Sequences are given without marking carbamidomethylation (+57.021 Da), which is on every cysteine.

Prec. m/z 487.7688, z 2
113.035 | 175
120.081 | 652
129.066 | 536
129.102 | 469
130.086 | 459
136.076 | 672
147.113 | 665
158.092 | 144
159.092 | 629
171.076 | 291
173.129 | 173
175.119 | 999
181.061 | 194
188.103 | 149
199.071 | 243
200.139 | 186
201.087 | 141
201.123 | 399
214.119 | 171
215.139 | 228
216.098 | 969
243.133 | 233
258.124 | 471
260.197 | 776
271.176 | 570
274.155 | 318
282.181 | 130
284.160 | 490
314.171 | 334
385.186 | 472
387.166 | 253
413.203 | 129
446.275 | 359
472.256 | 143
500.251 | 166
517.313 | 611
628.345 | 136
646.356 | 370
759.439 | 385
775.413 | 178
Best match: TNLEAWLK
Estimated confidence: 99%
Monoisotopic mass: 973.5233 Da
Bonds covered: 6 of 7
Protein match: Guanine nucleotide-binding protein-like 3 homolog (LOC118281266, A0A2H1W0I7)
Taxon: Spodoptera frugiperda
Annotation: [(147.113, "y1"), (260.197, "y2"), (446.275, "y3"), (517.313, "y4"), (646.356, "y5"), (759.439, "y6"), (216.098, "b2"), (129.102, "y1-H2O"), (130.086, "y1-NH3"), (628.345, "y5-H2O"), (199.071, "b2-NH3"), (188.103, "a2"), (314.171, "internal LEA"), (387.166, "internal EAW"), (500.251, "internal LEAW"), (159.092, "imm. W")]

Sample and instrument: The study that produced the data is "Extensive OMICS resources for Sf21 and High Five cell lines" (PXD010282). The study's record names Spodoptera frugiperda and Trichoplusia ni. enzyme=trypsin. The software merged each recognised isotope cluster into one peak at charge 1.